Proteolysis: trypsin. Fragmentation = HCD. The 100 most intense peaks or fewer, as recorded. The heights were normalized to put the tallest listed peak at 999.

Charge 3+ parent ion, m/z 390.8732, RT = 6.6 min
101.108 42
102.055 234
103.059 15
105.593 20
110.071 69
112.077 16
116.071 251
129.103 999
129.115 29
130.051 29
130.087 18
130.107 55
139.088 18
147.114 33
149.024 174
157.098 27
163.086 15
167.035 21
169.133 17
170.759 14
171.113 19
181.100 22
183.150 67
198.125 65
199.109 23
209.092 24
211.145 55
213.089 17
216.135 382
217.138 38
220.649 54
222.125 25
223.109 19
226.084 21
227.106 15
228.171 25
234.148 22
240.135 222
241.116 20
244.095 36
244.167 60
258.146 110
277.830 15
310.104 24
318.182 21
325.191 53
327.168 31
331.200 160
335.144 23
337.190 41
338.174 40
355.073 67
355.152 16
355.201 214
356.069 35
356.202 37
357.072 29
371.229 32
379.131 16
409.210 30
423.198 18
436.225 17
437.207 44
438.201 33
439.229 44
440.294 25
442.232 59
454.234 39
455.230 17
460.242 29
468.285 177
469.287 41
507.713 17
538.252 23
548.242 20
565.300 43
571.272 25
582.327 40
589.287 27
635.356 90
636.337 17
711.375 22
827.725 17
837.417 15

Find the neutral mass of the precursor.
That works out to 1169.598 Da: (m/z − 1.00728) × 3.

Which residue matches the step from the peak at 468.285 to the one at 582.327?
A residue mass of 114.043, that of asparagine (N), matches the observed gap of 114.042.

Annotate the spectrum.
101.11: a1
102.06: E immonium
103.06: E immonium iso1
116.07: y1
157.10: y3-H2O(2+)
240.14: b2-H2O
244.17: y2
258.15: b2
325.19: PLN internal
331.20: y3
337.19: b3-H2O
338.17: b3-NH3
355.20: b3
356.20: b3 iso1
442.23: y4-H2O
454.23: EPLN internal
460.24: y4
468.29: b4
469.29: b4 iso1
565.30: b5-NH3
571.27: y5-H2O
582.33: b5
589.29: y5
711.38: b6

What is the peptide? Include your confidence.
KEPLNEESKP 0.99

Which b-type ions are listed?
b2, b3, b4, b5 and b6.